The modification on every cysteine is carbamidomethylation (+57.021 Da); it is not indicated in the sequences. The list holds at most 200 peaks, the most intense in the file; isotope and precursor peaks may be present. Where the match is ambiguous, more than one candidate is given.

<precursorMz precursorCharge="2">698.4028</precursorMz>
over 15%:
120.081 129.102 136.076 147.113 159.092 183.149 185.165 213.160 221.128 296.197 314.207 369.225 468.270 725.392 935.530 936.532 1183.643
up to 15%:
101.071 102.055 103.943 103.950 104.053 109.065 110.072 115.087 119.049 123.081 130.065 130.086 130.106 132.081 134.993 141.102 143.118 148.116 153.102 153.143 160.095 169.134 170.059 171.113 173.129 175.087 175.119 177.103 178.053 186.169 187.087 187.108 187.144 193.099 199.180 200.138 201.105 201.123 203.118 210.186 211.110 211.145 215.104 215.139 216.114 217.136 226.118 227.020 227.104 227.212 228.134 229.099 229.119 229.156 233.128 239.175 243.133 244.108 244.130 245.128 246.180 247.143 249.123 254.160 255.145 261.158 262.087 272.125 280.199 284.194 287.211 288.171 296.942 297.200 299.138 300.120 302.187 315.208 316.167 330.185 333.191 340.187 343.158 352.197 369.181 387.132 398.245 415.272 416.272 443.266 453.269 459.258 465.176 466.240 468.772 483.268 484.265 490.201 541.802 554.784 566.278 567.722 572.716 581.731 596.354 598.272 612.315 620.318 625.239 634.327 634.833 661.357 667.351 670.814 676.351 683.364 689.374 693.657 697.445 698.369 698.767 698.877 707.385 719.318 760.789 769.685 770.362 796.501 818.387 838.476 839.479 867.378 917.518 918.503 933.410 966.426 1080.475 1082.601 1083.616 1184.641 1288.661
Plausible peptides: {"LVTFPLELNPPR": "firm"}
Mods: none
Chemical formula: C66H106N16O17
Cleavages seen: 9 of 11
Residues whose order the peaks leave open: L1-V2
Ions assigned:
- y8, 935.530
- a2, 185.165
- b2, 213.160
- b3-H2O, 296.197
- imm. F, 120.081
- y8++, 468.270
- y8 13C, 936.532
- b3, 314.207
- y3, 369.225
- internal TF-CO, 221.128
- y10, 1183.643
- y6, 725.392
- internal PL-CO, 183.149
- y5, 596.354
- y7, 838.476
- y1, 175.119
- y8++ 13C, 468.772
- y3-NH3, 352.197
- y9, 1082.601
- internal VT, 201.123
- internal PL, 211.145
- internal PLE, 340.187
- y4, 483.268
- y10 13C, 1184.641
- y9++, 541.802
- internal FP-CO, 217.136
- internal LE-CO, 215.139
- internal LN, 228.134
- internal TF, 249.123
- b3 13C, 315.208
- imm. E, 102.055
- internal FP, 245.128
- y4-NH3, 466.240
- internal VT-CO, 173.129
- y7 13C, 839.479
- b4-H2O, 443.266
- a2 13C, 186.169
- y8-NH3, 918.503
- b3-H2O 13C, 297.200
- internal LE, 243.133
- internal LN-CO, 200.138
- y8-H2O, 917.518
- y2-NH3, 255.145
- internal PLEL, 453.269
- y2-H2O, 254.160
- y8-H2O++, 459.258
- y6-H2O, 707.385

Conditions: Taxon: Salmo salar. Experimental condition: material: blood serum. Peptides were produced with trypsin as the protease. Spectra were acquired by HCD fragmentation; the instrument was Q Exactive.